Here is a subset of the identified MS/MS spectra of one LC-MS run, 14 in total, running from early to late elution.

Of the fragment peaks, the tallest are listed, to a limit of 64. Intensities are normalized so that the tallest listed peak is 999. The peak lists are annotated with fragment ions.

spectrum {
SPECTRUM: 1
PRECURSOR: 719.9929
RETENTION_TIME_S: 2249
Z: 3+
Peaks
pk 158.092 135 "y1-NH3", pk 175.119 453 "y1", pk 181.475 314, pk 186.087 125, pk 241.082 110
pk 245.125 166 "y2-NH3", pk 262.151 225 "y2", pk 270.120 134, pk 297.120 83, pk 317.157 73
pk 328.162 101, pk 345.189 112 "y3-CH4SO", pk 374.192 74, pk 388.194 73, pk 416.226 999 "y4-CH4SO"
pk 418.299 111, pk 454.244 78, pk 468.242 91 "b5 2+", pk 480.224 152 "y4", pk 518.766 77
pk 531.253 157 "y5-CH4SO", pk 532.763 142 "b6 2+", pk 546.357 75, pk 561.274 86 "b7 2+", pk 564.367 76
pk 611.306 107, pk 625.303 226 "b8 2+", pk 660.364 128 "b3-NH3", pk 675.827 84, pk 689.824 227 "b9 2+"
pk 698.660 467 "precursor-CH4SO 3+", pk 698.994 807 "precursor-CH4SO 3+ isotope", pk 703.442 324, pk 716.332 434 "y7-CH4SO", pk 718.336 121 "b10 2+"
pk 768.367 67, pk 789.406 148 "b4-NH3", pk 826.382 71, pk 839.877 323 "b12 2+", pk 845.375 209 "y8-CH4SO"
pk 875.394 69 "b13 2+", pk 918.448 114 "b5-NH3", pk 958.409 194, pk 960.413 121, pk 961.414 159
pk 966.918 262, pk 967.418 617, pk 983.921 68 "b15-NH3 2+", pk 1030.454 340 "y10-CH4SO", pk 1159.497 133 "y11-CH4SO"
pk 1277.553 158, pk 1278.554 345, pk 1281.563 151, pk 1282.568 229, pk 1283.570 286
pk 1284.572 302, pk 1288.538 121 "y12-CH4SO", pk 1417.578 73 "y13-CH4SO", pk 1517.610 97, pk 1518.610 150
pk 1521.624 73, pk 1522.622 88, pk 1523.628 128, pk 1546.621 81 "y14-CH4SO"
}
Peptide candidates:
- (+304.21)-SREEEEGQEGQDAM(+15.99)SR - 99%
Chemical formula: C77[13C]7H137N25[15N]2O37S; Intensity explained: 55%

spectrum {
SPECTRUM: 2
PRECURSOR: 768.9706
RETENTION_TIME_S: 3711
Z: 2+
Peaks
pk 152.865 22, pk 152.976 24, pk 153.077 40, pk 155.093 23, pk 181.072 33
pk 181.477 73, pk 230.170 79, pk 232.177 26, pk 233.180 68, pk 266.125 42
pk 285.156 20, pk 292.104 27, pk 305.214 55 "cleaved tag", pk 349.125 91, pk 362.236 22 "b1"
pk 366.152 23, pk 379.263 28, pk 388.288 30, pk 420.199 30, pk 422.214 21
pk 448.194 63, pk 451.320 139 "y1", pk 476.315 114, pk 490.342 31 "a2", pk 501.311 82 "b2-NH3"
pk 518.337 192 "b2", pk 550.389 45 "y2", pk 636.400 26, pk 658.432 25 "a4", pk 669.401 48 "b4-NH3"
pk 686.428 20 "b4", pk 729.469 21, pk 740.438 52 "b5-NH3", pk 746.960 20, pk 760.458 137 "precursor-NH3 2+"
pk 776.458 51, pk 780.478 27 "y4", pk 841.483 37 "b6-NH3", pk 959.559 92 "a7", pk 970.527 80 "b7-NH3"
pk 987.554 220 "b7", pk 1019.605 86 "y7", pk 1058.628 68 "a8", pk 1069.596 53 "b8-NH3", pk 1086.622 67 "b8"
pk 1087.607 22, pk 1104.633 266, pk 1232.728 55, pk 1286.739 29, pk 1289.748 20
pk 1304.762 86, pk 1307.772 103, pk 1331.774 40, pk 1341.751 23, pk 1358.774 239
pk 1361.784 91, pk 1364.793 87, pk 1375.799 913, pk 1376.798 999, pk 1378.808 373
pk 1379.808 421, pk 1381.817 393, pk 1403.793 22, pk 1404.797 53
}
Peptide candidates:
- (+304.21)-GRPAATEVK(+304.21) - 99%
Chemical formula: C55[13C]14H119N15[15N]4O19; Intensity explained: 23%

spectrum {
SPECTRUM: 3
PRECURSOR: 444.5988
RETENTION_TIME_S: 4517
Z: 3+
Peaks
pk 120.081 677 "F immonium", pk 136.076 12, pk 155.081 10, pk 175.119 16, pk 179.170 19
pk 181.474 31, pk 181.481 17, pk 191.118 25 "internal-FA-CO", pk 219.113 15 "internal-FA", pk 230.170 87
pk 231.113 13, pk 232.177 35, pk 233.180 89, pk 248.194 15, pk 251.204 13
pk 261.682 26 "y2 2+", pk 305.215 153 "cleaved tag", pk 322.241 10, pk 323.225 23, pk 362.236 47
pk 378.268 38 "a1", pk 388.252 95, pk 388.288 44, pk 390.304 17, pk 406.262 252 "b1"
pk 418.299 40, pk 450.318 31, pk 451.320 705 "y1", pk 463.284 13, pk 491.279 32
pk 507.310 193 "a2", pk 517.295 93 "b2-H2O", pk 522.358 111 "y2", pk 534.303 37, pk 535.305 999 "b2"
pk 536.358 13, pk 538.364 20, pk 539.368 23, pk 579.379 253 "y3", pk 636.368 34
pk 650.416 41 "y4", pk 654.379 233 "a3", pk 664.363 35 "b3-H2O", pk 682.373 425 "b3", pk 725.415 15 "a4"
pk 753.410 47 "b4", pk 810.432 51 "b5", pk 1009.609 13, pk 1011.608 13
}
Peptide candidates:
- (+304.21)-TEFAGAK(+304.21) - 99%
Chemical formula: C48[13C]14H100N10[15N]4O17; Intensity explained: 84%

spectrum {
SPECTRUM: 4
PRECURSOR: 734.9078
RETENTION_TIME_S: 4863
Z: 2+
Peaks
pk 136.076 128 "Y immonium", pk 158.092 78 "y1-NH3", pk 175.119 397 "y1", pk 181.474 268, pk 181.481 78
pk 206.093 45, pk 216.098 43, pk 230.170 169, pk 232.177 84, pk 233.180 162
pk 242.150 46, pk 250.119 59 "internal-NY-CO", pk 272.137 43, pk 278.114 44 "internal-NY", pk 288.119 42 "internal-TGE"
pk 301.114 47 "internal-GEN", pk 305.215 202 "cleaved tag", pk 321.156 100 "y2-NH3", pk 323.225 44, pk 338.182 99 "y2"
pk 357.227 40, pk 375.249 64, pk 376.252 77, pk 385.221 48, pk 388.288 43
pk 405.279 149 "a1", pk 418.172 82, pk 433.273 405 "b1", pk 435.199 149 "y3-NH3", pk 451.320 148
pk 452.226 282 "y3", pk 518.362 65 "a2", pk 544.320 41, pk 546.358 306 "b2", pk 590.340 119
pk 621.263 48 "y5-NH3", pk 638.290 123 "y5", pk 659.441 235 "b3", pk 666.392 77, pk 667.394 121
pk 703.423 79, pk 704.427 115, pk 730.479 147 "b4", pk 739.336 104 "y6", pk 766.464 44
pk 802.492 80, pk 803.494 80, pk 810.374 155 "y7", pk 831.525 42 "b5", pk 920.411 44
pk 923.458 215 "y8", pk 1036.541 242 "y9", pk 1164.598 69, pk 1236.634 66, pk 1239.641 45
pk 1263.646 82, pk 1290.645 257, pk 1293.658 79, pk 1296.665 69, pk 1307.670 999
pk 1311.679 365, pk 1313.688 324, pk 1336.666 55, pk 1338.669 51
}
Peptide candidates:
- (+304.21)-QILATGENYR - 99%
Chemical formula: C58[13C]7H106N16[15N]2O20; Intensity explained: 45%

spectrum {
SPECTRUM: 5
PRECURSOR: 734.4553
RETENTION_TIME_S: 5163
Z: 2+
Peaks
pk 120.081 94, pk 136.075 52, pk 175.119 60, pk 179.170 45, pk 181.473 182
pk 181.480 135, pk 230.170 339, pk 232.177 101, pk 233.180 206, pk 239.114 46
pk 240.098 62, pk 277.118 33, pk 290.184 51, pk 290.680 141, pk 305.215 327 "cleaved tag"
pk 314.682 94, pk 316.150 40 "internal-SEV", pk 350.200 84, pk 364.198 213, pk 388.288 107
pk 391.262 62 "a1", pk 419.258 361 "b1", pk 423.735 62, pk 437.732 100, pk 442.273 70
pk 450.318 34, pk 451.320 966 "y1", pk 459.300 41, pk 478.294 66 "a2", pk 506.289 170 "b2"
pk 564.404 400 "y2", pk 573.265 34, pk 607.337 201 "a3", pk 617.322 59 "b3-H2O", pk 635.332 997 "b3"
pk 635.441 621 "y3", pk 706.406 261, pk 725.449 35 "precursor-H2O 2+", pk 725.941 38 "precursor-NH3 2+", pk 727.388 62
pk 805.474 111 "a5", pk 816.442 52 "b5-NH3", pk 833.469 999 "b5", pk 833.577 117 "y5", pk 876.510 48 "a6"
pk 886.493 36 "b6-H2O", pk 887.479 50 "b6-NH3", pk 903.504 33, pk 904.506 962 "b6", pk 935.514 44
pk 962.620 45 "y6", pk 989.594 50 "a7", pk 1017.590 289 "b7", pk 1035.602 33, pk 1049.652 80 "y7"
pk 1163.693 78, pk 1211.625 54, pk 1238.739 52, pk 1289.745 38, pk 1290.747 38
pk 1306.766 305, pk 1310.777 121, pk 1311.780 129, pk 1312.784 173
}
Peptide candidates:
- (+304.21)-NSEVVAIK(+304.21) - 99%
Chemical formula: C53[13C]14H116N12[15N]4O19; Intensity explained: 65%

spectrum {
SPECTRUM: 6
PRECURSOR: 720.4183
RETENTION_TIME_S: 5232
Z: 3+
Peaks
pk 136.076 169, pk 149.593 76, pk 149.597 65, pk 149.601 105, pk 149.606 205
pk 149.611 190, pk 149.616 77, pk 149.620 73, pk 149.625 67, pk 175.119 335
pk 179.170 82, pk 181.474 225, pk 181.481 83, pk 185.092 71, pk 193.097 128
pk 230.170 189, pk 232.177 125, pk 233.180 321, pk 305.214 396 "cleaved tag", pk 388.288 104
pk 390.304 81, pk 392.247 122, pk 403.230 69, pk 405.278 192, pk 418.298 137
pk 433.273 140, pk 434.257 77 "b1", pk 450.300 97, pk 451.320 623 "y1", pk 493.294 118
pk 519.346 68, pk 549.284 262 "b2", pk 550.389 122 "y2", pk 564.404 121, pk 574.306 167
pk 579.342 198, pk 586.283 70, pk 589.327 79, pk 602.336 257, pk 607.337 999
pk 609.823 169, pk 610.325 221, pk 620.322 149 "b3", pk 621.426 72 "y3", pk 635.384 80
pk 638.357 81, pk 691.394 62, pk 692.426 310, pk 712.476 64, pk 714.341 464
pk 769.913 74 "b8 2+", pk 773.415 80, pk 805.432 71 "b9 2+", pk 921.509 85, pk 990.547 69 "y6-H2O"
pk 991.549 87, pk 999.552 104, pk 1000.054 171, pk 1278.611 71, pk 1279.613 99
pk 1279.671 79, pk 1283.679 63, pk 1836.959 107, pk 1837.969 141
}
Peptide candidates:
- (+304.21)-EDAVK(+304.21)EEEAVK(+304.21) - 99%
Chemical formula: C76[13C]21H162N16[15N]6O31; Intensity explained: 19%

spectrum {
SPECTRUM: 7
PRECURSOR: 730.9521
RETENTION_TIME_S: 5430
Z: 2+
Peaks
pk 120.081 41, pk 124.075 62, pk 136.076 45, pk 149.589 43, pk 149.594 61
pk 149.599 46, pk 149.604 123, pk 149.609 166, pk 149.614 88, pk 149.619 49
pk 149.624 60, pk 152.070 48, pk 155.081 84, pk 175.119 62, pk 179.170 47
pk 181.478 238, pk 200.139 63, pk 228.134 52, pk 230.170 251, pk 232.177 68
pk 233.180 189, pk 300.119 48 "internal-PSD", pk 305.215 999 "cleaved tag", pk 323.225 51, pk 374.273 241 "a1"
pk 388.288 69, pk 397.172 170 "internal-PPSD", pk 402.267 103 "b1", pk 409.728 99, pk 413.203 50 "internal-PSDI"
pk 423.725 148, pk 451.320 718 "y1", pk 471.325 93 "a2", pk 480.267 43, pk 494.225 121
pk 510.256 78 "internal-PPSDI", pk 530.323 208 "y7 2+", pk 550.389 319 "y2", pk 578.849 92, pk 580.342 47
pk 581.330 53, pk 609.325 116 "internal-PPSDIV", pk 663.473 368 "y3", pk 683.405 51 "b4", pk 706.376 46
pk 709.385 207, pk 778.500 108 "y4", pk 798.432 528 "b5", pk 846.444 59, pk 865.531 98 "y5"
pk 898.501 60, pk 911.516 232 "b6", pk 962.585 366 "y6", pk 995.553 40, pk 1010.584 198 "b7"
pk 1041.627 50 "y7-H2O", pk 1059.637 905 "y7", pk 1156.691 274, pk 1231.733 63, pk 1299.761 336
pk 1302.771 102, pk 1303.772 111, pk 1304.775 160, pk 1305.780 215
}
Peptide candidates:
- (+304.21)-PPPSDIVK(+304.21) - 99%
Chemical formula: C55[13C]14H115N11[15N]4O18; Intensity explained: 59%

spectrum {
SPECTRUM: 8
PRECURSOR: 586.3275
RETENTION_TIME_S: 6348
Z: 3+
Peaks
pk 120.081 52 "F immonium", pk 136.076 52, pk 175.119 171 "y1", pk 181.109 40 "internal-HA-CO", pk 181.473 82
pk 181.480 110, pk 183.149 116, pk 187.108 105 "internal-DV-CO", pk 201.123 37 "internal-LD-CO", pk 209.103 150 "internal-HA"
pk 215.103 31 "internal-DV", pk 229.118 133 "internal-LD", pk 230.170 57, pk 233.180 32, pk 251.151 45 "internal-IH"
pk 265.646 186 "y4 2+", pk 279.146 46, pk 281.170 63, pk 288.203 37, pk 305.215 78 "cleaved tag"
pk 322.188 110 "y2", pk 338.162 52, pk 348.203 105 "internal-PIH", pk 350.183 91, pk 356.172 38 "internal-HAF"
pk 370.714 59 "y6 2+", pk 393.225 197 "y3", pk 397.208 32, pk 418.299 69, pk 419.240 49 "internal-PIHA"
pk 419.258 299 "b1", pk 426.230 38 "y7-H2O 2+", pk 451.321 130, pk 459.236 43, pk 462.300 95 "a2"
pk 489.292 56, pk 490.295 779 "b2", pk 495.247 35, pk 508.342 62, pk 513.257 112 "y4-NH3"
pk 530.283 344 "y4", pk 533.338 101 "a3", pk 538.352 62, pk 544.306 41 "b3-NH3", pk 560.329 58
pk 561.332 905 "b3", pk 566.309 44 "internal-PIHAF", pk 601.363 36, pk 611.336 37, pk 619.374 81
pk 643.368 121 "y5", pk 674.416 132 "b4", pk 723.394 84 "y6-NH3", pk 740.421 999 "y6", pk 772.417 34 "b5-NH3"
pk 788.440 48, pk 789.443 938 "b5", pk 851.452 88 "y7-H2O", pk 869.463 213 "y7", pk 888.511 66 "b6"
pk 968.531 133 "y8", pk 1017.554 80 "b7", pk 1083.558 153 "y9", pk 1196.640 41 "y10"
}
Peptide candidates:
- (+304.21)-NAALDVEPIHAFR - 99%
Chemical formula: C73[13C]7H126N20[15N]2O22; Intensity explained: 83%

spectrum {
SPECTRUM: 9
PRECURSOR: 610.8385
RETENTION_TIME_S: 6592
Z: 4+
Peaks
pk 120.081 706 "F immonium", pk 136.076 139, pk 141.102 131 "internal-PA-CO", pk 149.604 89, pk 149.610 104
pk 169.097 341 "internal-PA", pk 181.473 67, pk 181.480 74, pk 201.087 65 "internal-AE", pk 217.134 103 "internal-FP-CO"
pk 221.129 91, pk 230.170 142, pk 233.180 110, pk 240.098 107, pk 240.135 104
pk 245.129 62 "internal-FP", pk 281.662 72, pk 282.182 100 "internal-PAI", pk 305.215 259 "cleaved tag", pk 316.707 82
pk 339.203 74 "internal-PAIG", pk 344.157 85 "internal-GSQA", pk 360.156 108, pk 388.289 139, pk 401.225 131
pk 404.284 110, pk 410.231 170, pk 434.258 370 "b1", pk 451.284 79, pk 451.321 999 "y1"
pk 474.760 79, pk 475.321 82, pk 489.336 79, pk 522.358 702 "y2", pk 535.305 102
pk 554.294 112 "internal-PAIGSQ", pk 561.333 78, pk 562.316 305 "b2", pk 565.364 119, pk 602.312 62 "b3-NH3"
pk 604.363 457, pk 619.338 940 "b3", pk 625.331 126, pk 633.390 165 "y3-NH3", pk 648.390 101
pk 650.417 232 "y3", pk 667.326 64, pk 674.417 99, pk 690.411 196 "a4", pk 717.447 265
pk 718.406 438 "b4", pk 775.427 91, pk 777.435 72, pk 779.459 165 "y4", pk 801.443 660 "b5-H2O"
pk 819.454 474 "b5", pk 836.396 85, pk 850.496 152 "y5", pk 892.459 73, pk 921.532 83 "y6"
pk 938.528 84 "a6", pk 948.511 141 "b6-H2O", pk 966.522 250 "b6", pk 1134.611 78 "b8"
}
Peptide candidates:
- (+304.21)-EQGVTFPAIGSQAAEQAK(+304.21) - 99%
Chemical formula: C95[13C]14H176N24[15N]4O34; Intensity explained: 69%

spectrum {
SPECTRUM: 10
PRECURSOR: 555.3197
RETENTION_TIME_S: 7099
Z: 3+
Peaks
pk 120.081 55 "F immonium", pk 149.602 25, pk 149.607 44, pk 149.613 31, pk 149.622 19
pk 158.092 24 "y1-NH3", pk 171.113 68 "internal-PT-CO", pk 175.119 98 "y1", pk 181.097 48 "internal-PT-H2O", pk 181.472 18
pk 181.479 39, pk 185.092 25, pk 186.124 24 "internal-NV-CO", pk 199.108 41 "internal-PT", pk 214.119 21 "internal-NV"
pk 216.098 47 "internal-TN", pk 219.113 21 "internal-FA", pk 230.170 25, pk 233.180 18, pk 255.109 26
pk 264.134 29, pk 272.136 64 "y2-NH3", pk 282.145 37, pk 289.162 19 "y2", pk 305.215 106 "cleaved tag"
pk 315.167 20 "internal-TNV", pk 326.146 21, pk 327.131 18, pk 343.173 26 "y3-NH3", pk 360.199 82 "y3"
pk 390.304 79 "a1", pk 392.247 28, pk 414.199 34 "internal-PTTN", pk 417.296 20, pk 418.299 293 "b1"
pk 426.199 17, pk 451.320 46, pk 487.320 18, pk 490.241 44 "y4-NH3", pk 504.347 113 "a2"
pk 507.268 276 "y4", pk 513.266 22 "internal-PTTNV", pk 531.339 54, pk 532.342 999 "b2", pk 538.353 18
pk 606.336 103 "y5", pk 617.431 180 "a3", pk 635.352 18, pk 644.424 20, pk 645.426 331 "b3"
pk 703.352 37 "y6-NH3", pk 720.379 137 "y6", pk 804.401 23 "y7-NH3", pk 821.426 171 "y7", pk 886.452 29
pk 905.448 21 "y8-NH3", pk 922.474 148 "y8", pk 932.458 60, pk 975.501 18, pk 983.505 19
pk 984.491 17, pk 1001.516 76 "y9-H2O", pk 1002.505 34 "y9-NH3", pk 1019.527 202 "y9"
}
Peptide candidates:
- (+304.21)-LNIPTTNVFANR - 99%
Chemical formula: C68[13C]7H123N19[15N]2O21; Intensity explained: 84%

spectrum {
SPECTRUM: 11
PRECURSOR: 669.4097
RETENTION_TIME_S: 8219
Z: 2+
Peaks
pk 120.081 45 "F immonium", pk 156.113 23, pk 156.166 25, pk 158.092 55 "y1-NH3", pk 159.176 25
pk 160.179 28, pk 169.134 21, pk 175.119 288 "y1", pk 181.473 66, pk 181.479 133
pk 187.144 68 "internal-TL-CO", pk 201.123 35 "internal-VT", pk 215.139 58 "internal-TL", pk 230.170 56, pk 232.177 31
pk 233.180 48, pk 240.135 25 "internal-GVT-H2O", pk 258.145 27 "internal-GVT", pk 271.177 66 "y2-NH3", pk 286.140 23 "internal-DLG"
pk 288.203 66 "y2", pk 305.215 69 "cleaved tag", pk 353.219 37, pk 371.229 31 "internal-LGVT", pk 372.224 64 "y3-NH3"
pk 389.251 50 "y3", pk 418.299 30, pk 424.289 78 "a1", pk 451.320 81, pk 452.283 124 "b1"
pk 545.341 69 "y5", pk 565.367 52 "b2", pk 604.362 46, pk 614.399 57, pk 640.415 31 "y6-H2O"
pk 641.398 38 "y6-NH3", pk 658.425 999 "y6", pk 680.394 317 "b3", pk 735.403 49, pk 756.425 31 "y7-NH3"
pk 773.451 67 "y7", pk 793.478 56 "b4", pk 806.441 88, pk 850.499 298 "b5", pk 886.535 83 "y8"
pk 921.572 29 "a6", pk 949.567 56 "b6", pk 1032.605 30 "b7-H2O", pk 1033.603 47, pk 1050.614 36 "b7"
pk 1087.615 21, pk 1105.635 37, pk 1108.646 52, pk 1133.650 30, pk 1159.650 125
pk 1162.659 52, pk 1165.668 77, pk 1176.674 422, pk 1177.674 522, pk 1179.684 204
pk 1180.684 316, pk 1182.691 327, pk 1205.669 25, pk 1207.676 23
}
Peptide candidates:
- (+304.21)-FLDLGVTLR - 99%
Chemical formula: C56[13C]7H105N13[15N]2O16; Intensity explained: 52%

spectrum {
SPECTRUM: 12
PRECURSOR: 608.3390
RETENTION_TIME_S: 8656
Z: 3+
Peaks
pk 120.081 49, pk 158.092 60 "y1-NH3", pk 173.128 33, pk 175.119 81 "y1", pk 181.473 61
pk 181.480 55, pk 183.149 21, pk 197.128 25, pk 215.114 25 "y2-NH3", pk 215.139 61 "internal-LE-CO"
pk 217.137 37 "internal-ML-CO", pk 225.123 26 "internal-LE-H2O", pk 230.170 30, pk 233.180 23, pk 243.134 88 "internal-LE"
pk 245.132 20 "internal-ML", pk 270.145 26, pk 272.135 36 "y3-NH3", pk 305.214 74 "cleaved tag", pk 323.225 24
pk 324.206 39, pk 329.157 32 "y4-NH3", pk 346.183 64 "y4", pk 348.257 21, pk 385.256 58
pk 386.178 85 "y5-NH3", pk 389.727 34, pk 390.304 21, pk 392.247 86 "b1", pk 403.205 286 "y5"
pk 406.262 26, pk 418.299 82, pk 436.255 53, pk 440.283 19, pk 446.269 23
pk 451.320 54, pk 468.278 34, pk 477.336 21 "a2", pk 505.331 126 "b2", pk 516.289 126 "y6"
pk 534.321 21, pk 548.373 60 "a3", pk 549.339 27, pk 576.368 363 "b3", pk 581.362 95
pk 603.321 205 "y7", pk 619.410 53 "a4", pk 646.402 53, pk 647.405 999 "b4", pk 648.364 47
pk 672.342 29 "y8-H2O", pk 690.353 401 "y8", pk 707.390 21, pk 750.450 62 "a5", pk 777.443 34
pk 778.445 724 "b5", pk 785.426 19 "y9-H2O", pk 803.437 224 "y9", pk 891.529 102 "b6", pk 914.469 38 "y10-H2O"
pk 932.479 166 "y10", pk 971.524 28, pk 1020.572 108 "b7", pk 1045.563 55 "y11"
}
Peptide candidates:
- (+304.21)-SIAAMLELSSIGGGGR - 99%
Chemical formula: C71[13C]7H136N20[15N]2O25S; Intensity explained: 81%

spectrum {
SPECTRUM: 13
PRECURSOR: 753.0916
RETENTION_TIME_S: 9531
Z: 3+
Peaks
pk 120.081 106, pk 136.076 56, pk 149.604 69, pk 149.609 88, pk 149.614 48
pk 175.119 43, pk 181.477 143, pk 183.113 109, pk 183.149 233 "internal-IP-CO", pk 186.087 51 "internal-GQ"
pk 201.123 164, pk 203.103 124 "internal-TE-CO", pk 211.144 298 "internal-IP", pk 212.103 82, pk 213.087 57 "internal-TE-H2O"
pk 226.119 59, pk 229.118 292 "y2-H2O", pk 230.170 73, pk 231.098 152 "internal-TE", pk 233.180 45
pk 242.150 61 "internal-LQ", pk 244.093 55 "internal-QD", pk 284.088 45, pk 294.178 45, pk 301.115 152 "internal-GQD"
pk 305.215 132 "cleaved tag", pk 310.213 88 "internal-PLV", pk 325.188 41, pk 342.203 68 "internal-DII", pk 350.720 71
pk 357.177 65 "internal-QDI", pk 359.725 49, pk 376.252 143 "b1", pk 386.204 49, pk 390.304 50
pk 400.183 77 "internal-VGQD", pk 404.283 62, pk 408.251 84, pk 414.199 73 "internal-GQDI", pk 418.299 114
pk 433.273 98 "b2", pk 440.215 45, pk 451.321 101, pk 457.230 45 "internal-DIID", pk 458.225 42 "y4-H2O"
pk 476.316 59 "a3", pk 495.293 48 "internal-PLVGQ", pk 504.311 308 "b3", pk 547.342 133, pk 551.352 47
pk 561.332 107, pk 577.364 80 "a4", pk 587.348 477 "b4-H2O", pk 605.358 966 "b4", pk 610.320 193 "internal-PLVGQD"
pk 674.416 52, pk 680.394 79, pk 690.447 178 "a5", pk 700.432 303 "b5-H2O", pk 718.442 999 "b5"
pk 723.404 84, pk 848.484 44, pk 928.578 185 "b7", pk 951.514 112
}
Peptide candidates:
- (+304.21)-AGATIPLVGQDIIDLQTEV - 90%
Chemical formula: C94[13C]7H170N22[15N]2O33; Intensity explained: 71%

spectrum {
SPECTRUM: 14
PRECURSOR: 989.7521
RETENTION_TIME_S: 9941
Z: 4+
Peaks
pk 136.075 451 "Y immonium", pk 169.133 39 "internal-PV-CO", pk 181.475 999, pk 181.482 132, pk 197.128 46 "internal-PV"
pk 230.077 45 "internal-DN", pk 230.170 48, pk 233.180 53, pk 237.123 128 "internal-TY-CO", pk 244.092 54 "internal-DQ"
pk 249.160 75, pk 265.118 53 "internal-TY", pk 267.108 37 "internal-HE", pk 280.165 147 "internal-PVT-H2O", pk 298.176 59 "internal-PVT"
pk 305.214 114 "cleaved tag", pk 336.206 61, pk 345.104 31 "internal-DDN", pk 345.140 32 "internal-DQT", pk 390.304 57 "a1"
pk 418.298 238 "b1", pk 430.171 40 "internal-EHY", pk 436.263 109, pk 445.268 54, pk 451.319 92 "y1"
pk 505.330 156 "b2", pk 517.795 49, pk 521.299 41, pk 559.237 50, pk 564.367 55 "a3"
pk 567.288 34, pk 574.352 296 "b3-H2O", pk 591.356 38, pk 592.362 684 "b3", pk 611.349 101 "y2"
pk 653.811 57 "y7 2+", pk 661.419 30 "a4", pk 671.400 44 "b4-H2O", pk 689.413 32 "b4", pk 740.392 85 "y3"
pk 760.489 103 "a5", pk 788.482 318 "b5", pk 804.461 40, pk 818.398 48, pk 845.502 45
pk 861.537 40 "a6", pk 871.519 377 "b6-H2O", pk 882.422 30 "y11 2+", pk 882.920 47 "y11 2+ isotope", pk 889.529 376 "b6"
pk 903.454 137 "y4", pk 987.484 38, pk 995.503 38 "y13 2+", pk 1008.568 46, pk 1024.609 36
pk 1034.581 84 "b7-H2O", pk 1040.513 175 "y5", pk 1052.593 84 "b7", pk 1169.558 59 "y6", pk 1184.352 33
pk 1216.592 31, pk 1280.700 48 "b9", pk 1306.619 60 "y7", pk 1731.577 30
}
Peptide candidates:
- (+304.21)-LSSPVTYIDQTDDNIIIETLNHEHYEC(+57.02)K(+304.21) - 99%
Chemical formula: C161[13C]14H273N39[15N]4O58S; Intensity explained: 71%

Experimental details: The study's record names Homo sapiens and Mus musculus. Enzymatic digestion was performed using trypsin. Mass spectrometer: Orbitrap Eclipse. Fragmentation method: HCD.